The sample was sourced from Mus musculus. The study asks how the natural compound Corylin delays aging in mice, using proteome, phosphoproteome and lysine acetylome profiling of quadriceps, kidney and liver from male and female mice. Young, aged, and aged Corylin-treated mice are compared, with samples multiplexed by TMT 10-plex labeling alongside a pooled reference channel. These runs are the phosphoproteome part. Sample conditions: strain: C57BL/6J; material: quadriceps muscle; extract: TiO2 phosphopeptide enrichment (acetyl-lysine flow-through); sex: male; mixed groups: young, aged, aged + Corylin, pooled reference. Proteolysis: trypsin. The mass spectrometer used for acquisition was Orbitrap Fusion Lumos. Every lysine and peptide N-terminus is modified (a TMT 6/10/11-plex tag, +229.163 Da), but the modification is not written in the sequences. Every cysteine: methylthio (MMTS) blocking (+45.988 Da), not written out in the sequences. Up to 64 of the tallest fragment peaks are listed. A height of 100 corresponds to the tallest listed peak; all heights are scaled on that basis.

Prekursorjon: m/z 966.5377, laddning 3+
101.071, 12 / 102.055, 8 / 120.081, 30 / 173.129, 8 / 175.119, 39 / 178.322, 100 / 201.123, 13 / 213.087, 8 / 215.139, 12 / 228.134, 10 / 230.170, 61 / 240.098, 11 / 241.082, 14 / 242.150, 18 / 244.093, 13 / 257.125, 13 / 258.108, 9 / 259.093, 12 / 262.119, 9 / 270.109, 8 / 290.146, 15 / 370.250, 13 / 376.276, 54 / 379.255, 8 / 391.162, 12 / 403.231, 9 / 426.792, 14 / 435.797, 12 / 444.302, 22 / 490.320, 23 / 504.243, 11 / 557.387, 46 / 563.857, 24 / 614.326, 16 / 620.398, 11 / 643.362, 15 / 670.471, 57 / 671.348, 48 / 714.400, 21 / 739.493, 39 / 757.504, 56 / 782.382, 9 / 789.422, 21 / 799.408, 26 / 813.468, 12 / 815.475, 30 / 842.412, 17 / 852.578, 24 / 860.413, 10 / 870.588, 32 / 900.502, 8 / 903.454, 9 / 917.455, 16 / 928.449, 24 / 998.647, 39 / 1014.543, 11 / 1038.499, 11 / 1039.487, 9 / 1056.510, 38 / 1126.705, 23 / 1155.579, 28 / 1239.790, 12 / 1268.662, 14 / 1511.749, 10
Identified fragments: 175.119 -> y1 +R, 290.146 -> y2 +D, 403.231 -> y3 +L, 614.326 -> y5 +PN, 671.348 -> y6 +G, 799.408 -> y7 +Q, 928.449 -> y8 +E, 1056.510 -> y9 +Q, 1155.579 -> y10 +V, 1268.662 -> y11 +L, 1511.749 -> y13 +NE, 444.302 -> b2 +TL, 557.387 -> b3 +I, 670.471 -> b4 +L, 757.504 -> b5 +S, 870.588 -> b6 +L, 998.647 -> b7 +Q, 1126.705 -> b8 +Q, 1239.790 -> b9 +L, 782.382 -> y7-17, 1038.499 -> y9-18, 1039.487 -> y9-17, 739.493 -> b5-18, 852.578 -> b6-18, 173.129 -> internal LS-28, 201.123 -> internal LS, 228.134 -> internal VQ, 240.098 -> internal QE-18, 242.150 -> internal LQ, 244.093 -> internal NE, 257.125 -> internal QQ, 258.108 -> internal QE, 262.119 -> internal FN, 391.162 -> internal FNE, 504.243 -> internal LFNE, 101.071 -> immonium Q, 102.055 -> immonium E, 120.081 -> immonium F, 230.170 -> intact tag
Top hit: TLILSLQQLFNELVQEQGPNLDR
Conf.: 0.99
PTMs: only the fixed ones | Chemical formula: C126[13C]4H214N33[15N]O40 | Calculated monoisotopic mass: 2896.5861 Da | Error: +1.8 ppm | Matched intensity: 65% | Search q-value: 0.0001 | Species: Mus musculus | Order not shown by the fragments: T1-L2, N11-E12, P19-N20